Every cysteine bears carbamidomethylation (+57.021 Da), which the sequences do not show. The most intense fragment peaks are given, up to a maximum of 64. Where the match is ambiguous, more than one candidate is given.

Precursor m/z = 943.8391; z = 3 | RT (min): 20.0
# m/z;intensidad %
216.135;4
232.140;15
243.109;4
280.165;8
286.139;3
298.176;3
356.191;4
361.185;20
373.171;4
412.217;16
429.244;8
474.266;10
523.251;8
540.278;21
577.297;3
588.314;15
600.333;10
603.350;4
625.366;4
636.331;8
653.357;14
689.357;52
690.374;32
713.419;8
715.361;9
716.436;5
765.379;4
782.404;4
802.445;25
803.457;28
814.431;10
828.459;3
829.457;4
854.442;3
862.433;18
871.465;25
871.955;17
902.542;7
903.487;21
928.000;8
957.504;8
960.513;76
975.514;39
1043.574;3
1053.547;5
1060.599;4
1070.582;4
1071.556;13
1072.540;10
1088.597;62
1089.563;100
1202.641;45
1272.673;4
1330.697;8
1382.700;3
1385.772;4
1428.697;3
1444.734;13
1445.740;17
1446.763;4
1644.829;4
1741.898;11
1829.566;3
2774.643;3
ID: DAVSKVDFILPSLNQLEGTITNIEGR (very high, 99%)
Mods: none; Calculated mass: 2828.4920 Da; Share of listed intensity explained: 81%; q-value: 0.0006
Annotation:
* 232.140 = y(2)
* 361.185 = y(3)
* 474.266 = y(4)
* 588.314 = y(5)
* 689.357 = y(6)
* 802.445 = y(7)
* 903.487 = y(8)
* 960.513 = y(9)
* 1089.563 = y(10)
* 1202.641 = y(11)
* 1330.697 = y(12)
* 1444.734 = y(13)
* 1644.829 = y(15)
* 1741.898 = y(16)
* 871.465 = y(16)++
* 928.000 = y(17)++
* 286.139 = b(3)
* 373.171 = b(4)
* 600.333 = b(6)
* 715.361 = b(7)
* 862.433 = b(8)
* 975.514 = b(9)
* 1088.597 = b(10)
* 1272.673 = b(12)
* 1385.772 = b(13)
* 814.431 = b(15)++
* 1072.540 = y(10)-NH3
* 957.504 = b(9)-H2O
* 1070.582 = b(10)-H2O
* 1071.556 = b(10)-NH3
* 1060.599 = a(10)
* 216.135 = internal SK
* 243.109 = internal NQ
* 280.165 = internal LPS-H2O
* 298.176 = internal LPS
* 356.191 = internal LNQ
* 412.217 = internal PSLN
* 540.278 = internal PSLNQ
* 653.357 = internal PSLNQL
* 1445.740 = y(13) iso1

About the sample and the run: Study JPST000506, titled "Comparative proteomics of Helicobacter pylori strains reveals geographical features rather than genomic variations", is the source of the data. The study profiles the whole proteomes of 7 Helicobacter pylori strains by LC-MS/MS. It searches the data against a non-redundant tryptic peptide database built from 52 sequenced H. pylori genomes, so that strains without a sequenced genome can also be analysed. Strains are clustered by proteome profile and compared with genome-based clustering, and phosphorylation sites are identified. The protease here was trypsin.